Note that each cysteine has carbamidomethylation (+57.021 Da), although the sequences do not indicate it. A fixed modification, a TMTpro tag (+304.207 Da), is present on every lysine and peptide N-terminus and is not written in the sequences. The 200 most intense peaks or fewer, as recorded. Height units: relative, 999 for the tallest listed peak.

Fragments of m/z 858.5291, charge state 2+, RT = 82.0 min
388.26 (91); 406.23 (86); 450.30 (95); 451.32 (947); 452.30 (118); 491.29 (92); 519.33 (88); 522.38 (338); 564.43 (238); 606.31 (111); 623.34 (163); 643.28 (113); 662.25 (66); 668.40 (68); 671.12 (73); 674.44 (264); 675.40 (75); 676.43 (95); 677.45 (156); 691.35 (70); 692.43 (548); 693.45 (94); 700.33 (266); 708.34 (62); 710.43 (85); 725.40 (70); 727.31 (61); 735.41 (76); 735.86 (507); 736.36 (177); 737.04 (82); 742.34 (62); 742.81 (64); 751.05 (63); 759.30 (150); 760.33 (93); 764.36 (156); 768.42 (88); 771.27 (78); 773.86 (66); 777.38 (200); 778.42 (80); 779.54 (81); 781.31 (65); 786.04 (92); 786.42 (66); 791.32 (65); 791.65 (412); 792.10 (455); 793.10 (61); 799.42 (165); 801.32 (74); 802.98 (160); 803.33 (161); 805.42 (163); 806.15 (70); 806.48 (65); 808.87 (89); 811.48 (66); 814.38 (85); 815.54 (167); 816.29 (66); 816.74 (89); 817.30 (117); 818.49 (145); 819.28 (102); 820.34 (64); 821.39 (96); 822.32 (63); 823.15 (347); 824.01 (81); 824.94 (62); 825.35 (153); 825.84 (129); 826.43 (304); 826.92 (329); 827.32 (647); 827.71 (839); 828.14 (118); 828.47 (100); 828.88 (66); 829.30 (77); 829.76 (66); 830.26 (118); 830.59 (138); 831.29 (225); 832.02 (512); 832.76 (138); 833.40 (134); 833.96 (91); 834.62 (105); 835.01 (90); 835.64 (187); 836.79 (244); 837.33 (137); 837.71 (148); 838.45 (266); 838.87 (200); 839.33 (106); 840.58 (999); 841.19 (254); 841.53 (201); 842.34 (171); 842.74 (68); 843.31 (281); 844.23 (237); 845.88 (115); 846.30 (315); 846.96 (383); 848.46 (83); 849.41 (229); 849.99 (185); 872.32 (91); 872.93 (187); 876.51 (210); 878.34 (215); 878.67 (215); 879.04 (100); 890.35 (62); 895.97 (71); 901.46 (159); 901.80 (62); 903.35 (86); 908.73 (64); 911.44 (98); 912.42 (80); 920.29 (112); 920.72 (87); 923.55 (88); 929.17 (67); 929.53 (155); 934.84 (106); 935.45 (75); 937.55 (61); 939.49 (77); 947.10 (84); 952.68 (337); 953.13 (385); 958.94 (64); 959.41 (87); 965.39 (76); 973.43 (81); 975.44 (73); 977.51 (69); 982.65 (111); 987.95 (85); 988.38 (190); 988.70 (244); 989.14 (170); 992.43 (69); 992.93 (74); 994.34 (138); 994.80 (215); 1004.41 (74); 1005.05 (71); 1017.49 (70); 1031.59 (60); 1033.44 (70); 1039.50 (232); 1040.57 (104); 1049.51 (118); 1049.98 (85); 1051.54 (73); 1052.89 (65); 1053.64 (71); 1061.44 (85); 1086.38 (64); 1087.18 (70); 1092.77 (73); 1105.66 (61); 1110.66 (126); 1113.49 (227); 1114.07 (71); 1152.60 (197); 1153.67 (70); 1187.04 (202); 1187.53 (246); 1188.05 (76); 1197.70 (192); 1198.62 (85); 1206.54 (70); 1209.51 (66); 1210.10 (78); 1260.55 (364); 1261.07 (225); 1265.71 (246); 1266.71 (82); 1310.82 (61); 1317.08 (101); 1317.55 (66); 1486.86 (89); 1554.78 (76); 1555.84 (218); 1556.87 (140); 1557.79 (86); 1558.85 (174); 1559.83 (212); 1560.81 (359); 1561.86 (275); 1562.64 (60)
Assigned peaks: y4+ 840.58, y1+ 451.32, b9+ 1265.71, y2+ 564.43, b7+ 1039.50, b6+ 876.51, b5+ 777.38, b8+ 1152.60, y8+ 1197.70, y3+ 677.45, y7+ 1110.66, y1+ isotope 452.30, b3+ 606.31, b7+ isotope 1040.57, a2+ 491.29, b2+ 519.33, b1+ 406.23, y8+ isotope 1198.62, b9+ isotope 1266.71, b5+ isotope 778.42, y5+ 939.49, y6+ 1053.64, b8+ isotope 1153.67, y9+ 1310.82
Best hit: TISGNVYILK
Reliability: 99%
Competing matches: none
Modifications: only the fixed ones
Error: -2.4 ppm
Matched intensity: 16%
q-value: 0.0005
Species: Homo sapiens
Measured neutral mass: 1715.044 Da
Stretches of unproven order: none

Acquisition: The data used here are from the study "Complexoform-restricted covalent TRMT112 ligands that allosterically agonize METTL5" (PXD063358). Derived from Homo sapiens. Cleaved with trypsin. Frag. method: CID. Fragments were measured at unit resolution, so match them within 0.5 m/z.